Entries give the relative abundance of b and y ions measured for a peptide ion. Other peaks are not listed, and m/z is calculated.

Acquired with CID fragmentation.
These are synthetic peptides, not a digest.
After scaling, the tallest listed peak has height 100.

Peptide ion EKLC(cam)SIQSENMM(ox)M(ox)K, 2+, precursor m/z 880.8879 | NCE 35
258.145 1% [b2+]
294.148 4% [y2+]
371.229 6% [b3+]
430.221 3% [b7++]
441.184 4% [y3+]
531.260 14% [b4+]
572.224 6% [y4+]
572.246 6% [y9++]
595.280 4% [b10++]
618.292 4% [b5+]
686.267 25% [y5+]
695.777 6% [y11++]
731.376 8% [b6+]
734.317 12% [b12++]
752.319 14% [y12++]
807.835 28% [b13++]
815.310 14% [y6+]
816.367 100% [y13++]
859.434 17% [b7+]
902.342 28% [y7+]
946.466 4% [b8+]
1030.400 25% [y8+]
1075.509 15% [b9+]
1143.484 8% [y9+]
1189.552 6% [b10+]
1230.516 18% [y10+]
1320.592 4% [b11+]
1390.547 20% [y11+]
1467.628 4% [b12+]
1503.631 7% [y12+]

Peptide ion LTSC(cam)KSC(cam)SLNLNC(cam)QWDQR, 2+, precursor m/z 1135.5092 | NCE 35
418.204 8% [y3+]
462.202 6% [b4+]
519.241 1% [b9++]
576.263 4% [b10++]
590.297 11% [b5+]
604.284 22% [y4+]
677.329 9% [b6+]
689.826 1% [b12++]
732.342 20% [y5+]
769.842 1% [b13++]
797.348 2% [y12++]
833.871 4% [b14++]
837.359 11% [b7+]
892.373 45% [y6+]
904.912 10% [y14++]
924.391 5% [b8+]
984.927 23% [y15++]
1006.416 100% [y7+]
1037.475 19% [b9+]
1048.453 8% [b17++]
1078.967 12% [y17++]
1119.500 56% [y8+]
1151.518 8% [b10+]
1233.543 72% [y9+]
1264.602 27% [b11+]
1346.627 24% [y10+]
1378.645 17% [b12+]
1433.659 42% [y11+]
1538.676 5% [b13+]
1593.690 26% [y12+]
1666.735 10% [b14+]
1680.722 57% [y13+]
1808.817 6% [y14+]
1852.814 14% [b15+]
1967.841 71% [b16+]
1968.847 79% [y15+]

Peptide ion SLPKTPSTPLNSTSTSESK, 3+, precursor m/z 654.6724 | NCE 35
201.123 5% [b2+]
225.613 1% [y4++]
234.145 2% [y2+]
276.137 1% [y5++]
298.176 1% [b3+]
319.653 1% [y6++]
356.205 1% [b7++]
363.187 2% [y3+]
370.177 1% [y7++]
406.729 1% [b8++]
413.693 1% [y8++]
426.271 1% [b4+]
450.219 4% [y4+]
455.256 5% [b9++]
470.715 4% [y9++]
511.798 11% [b10++]
527.257 2% [y10++]
527.319 2% [b5+]
551.267 7% [y5+]
568.819 10% [b11++]
575.783 58% [y11++]
612.335 24% [b12++]
624.372 2% [b6+]
626.307 4% [y12++]
638.299 17% [y6+]
662.859 2% [b13++]
669.823 1% [y13++]
706.375 5% [b14++]
711.404 2% [b7+]
718.349 3% [y14++]
739.347 15% [y7+]
756.899 3% [b15++]
768.873 3% [y15++]
800.415 6% [b16++]
812.451 24% [b8+]
826.379 15% [y8+]
832.921 1% [y16++]
864.936 10% [b17++]
881.447 100% [y17++]
909.504 1% [b9+]
940.422 18% [y9+]
1022.588 6% [b10+]
1053.506 1% [y10+]
1136.631 1% [b11+]
1150.559 3% [y11+]
1223.663 1% [b12+]
1251.606 1% [y12+]
1324.711 1% [b13+]

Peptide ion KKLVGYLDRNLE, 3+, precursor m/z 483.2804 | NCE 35
148.060 11% [y1+]
235.178 1% [b4++]
257.197 1% [b2+]
261.145 4% [y2+]
263.689 1% [b5++]
266.148 1% [y4++]
323.661 2% [y5++]
345.221 6% [b6++]
370.281 3% [b3+]
375.187 2% [y3+]
380.203 18% [y6++]
401.763 17% [b7++]
459.276 6% [b8++]
461.735 5% [y7++]
469.350 6% [b4+]
490.246 1% [y8++]
526.371 2% [b5+]
531.289 5% [y4+]
537.327 4% [b9++]
539.780 1% [y9++]
594.348 20% [b10++]
596.322 2% [y10++]
646.315 42% [y5+]
650.890 100% [b11++]
660.370 8% [y11++]
689.434 8% [b6+]
759.400 14% [y6+]
802.519 1% [b7+]
917.545 1% [b8+]
922.463 1% [y7+]
979.484 1% [y8+]
1073.647 1% [b9+]
1078.553 1% [y9+]

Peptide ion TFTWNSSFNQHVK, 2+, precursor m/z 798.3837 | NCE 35
246.181 3% [y2+]
249.123 4% [b2+]
350.171 7% [b3+]
383.240 9% [y3+]
386.709 1% [y6++]
430.225 1% [y7++]
473.741 3% [y8++]
511.299 5% [y4+]
530.762 5% [y9++]
536.250 3% [b4+]
623.802 26% [y10++]
625.342 20% [y5+]
650.293 5% [b5+]
674.326 100% [y11++]
675.797 6% [b11++]
725.331 5% [b12++]
737.325 3% [b6+]
747.860 8% [y12++]
772.410 28% [y6+]
824.357 2% [b7+]
859.442 34% [y7+]
946.474 59% [y8+]
971.426 2% [b8+]
1060.517 64% [y9+]
1085.469 2% [b9+]
1213.527 4% [b10+]
1246.596 23% [y10+]
1347.644 16% [y11+]
1350.586 11% [b11+]
1449.655 16% [b12+]